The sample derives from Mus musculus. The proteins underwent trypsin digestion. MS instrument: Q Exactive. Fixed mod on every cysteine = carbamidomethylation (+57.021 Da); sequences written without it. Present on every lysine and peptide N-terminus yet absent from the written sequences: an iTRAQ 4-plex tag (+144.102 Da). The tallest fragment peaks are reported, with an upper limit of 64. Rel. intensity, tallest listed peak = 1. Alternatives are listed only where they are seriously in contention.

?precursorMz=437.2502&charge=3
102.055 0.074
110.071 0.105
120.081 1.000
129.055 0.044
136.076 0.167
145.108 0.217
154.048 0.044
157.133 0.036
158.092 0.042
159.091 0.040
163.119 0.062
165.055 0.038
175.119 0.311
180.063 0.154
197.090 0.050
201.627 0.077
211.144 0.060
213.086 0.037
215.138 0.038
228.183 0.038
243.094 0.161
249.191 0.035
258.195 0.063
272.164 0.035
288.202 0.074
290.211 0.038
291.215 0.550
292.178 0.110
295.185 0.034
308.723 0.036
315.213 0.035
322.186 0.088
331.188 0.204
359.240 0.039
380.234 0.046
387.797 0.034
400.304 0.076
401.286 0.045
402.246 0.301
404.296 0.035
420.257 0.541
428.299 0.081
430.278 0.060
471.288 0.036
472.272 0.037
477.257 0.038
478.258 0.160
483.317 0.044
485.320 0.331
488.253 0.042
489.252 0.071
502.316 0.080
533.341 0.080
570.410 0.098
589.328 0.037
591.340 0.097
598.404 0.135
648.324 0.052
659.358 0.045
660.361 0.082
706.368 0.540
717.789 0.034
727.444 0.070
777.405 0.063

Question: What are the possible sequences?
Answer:
1. WFLDALEK (0.99)

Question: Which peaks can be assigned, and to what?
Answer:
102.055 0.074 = E immonium
110.071 0.105 = ?
120.081 1.000 = F immonium
129.055 0.044 = ?
136.076 0.167 = ?
145.108 0.217 = whole tag
154.048 0.044 = ?
157.133 0.036 = ?
158.092 0.042 = ?
159.091 0.040 = W immonium
163.119 0.062 = ?
165.055 0.038 = ?
175.119 0.311 = ?
180.063 0.154 = ?
197.090 0.050 = ?
201.627 0.077 = y2-H2O²⁺
211.144 0.060 = ?
213.086 0.037 = ?
215.138 0.038 = ?
228.183 0.038 = ?
243.094 0.161 = ?
249.191 0.035 = ?
258.195 0.063 = ?
272.164 0.035 = ?
288.202 0.074 = ?
290.211 0.038 = ?
291.215 0.550 = y1
292.178 0.110 = ?
295.185 0.034 = ?
308.723 0.036 = ?
315.213 0.035 = ?
322.186 0.088 = ?
331.188 0.204 = b1
359.240 0.039 = ?
380.234 0.046 = ?
387.797 0.034 = ?
400.304 0.076 = ?
401.286 0.045 = ?
402.246 0.301 = y2-H2O
404.296 0.035 = ?
420.257 0.541 = y2
428.299 0.081 = ?
430.278 0.060 = ?
471.288 0.036 = ?
472.272 0.037 = ?
477.257 0.038 = ?
478.258 0.160 = b2
483.317 0.044 = ?
485.320 0.331 = ?
488.253 0.042 = ?
489.252 0.071 = ?
502.316 0.080 = ?
533.341 0.080 = y3
570.410 0.098 = ?
589.328 0.037 = ?
591.340 0.097 = b3
598.404 0.135 = ?
648.324 0.052 = ?
659.358 0.045 = ?
660.361 0.082 = ?
706.368 0.540 = b4
717.789 0.034 = ?
727.444 0.070 = ?
777.405 0.063 = b5

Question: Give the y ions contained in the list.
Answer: y1, y2 and y3.